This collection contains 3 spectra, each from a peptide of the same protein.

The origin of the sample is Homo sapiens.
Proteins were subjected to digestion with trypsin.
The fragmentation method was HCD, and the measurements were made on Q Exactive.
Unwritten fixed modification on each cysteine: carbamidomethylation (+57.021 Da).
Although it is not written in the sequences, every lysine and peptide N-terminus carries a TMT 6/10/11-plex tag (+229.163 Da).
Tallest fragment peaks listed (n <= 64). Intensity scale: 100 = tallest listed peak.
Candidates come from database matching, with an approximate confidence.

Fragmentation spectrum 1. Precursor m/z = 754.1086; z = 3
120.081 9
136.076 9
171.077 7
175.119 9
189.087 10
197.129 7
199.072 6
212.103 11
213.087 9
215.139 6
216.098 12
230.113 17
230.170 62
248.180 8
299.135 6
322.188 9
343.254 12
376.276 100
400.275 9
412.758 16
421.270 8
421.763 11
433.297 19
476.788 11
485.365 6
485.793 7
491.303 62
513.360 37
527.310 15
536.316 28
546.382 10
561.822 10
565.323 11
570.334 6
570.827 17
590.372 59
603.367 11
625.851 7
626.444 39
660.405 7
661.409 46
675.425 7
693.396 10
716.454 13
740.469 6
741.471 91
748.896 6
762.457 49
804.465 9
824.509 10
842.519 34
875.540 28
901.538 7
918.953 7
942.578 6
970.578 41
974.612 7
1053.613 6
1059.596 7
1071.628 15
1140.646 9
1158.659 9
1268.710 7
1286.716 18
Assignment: LGLLDTQTSQVLTAVDK
Conf.: very high
Peak labels:
- internal TS-18, 171.08
- internal TS, 189.09
- internal LT-18, 197.13
- internal TQ-18, 212.10
- internal LT, 215.14
- internal SQ, 216.10
- internal TQ, 230.11
- cleaved tag, 230.17
- b1, 343.25
- y1, 376.28
- b2, 400.28
- a3, 485.37
- y2, 491.30
- b3, 513.36
- y3, 590.37
- b4, 626.44
- y4, 661.41
- b5, 741.47
- y5, 762.46
- b6-18, 824.51
- b6, 842.52
- y6, 875.54
- a7, 942.58
- b7, 970.58
- y7, 974.61
- b8-18, 1053.61
- b8, 1071.63
- b9-18, 1140.65
- b9, 1158.66
- b10-18, 1268.71
- b10, 1286.72

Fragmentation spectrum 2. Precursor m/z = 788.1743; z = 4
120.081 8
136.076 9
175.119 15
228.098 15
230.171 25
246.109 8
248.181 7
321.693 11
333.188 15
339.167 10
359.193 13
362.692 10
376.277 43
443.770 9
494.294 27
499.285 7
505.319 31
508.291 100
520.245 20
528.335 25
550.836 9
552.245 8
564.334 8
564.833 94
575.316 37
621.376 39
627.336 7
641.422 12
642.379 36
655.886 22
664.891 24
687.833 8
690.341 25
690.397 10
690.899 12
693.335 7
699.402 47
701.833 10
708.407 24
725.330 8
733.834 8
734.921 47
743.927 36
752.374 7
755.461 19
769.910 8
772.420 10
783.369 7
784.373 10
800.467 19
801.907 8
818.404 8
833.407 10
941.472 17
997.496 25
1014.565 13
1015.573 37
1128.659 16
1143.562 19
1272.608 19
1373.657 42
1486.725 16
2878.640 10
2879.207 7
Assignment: RQITASELLSSAIITEEM[Oxidation]LQDLETGR
Conf.: high
Peak labels:
- y1, 175.12
- internal SSA-18, 228.10
- cleaved tag, 230.17
- internal SSA, 246.11
- y3, 333.19
- internal LSSA, 359.19
- b6(2+), 443.77
- b7-18(2+), 499.29
- b7(2+), 508.29
- b8(2+), 564.83
- y5, 575.32
- b9(2+), 621.38
- b10-18(2+), 655.89
- b10(2+), 664.89
- y6, 690.34
- b11-18(2+), 699.40
- b11(2+), 708.41
- b12-18(2+), 734.92
- b12(2+), 743.93
- b13(2+), 800.47
- y7, 818.40
- b7, 1015.57
- b8, 1128.66
- y10-64, 1143.56
- y11-64, 1272.61
- y12-64, 1373.66

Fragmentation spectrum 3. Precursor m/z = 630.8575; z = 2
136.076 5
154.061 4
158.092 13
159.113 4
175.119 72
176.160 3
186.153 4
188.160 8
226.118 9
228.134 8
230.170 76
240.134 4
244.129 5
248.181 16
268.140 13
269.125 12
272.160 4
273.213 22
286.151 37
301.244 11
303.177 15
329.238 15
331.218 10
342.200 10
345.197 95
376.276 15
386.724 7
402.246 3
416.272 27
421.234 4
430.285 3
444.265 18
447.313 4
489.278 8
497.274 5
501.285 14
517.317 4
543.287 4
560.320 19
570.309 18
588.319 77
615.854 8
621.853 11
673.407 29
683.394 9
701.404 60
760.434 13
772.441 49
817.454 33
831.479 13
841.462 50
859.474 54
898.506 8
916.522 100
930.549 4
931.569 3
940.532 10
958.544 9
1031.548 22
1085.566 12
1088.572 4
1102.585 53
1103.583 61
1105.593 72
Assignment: DVGSLASVQR
Conf.: very high
Peak labels:
- y1-17, 158.09
- y1, 175.12
- internal VGS-18, 226.12
- internal VQ, 228.13
- cleaved tag, 230.17
- internal VGS, 244.13
- internal SLA, 272.16
- y2-17, 286.15
- y2, 303.18
- b1, 345.20
- y3, 402.25
- a2, 416.27
- b2, 444.27
- y4, 489.28
- b3, 501.29
- y5-17, 543.29
- y5, 560.32
- b4-18, 570.31
- b4, 588.32
- p-18(2+), 621.85
- a5, 673.41
- b5-18, 683.39
- b5, 701.40
- y7, 760.43
- b6, 772.44
- y8, 817.45
- a7, 831.48
- b7-18, 841.46
- b7, 859.47
- y9-18, 898.51
- y9, 916.52
- a8, 930.55
- b8-18, 940.53
- b8, 958.54

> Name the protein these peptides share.
Epiplakin (EPPK1, P58107).